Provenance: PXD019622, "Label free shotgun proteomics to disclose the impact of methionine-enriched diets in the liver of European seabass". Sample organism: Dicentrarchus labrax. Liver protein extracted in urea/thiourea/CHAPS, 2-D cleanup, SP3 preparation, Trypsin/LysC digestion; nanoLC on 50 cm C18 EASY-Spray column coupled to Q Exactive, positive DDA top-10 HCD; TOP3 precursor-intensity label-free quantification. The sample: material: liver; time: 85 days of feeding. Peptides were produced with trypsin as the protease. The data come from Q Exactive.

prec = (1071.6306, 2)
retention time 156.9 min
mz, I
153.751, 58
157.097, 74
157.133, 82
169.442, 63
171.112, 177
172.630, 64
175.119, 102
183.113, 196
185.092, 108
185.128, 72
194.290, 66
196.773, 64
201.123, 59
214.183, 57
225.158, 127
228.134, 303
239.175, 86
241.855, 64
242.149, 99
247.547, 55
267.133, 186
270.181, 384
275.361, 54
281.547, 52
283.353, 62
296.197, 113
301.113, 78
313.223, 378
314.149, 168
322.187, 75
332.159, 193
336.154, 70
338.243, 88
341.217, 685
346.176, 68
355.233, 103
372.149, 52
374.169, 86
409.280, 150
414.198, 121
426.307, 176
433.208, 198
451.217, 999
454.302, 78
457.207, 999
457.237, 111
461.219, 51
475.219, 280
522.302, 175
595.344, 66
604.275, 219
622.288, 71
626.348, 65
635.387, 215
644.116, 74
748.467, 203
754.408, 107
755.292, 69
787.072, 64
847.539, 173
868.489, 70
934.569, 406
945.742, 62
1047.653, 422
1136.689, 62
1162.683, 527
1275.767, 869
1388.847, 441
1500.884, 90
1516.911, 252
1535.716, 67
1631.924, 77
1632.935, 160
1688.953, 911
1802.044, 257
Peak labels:
175.119,y1 +R
322.187,y2 +F
522.302,y4 +SL
635.387,y5 +L
748.467,y6 +I
847.539,y7 +V
934.569,y8 +S
1047.653,y9 +L
1162.683,y10 +D
1275.767,y11 +L
1388.847,y12 +I
1516.911,y13 +Q
1631.924,y14 +D
1688.953,y15 +G
1802.044,y16 +I
171.112,b2 +IG
270.181,b3 +V
341.217,b4 +A
454.302,b5 +I
626.348,b7 +GD
754.408,b8 +Q
313.223,a4
426.307,a5
157.097,int. GV
157.133,int. AI-CO
183.113,int. LS-H2O
185.128,int. AI
201.123,int. LS
228.134,int. GVA
242.149,int. QI
301.113,int. GDQ
355.233,int. QIL
414.198,int. IGDQ
Candidate: IGVAIGDQILDLSVILSLFR (99%)
Chemical formula: C99H168N24O28; Calculated monoisotopic mass: 2141.2460 Da; Bond coverage: 17 of 19; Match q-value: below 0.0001; Source protein: Fumarylacetoacetase (fah, A0A8C4GL82); Residues: 32-51; Observed mass: 2141.247 Da